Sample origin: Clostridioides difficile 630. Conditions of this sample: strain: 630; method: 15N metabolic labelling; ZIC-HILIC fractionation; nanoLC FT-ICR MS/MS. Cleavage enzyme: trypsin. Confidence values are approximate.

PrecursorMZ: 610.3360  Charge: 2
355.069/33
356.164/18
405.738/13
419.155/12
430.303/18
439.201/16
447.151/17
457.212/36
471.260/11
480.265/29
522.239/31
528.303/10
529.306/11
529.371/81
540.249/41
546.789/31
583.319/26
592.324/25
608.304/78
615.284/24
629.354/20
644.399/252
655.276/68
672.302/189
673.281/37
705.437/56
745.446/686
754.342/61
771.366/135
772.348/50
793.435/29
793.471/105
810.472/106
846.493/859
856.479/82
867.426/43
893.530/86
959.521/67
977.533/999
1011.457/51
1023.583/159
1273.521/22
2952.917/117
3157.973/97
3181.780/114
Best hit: EIMTTDVIVAK, secure
Mods: none
Precursor mass error: +3.7 ppm
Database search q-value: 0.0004
Protein's organism: Clostridioides difficile
Precursor neutral mass: 1218.657 Da
Residues the ladder does not order: E1-I2, I8-K11
Marked peaks: y4 430.303 | y5 529.371 | y6 644.399 | y7 745.446 | y8 846.493 | y9 977.533 | y9-H2O 959.521 | y9-H2O²⁺ 480.265 | b3-H2O 356.164 | b4-H2O 457.212 | b6-H2O 673.281 | b7-H2O 772.348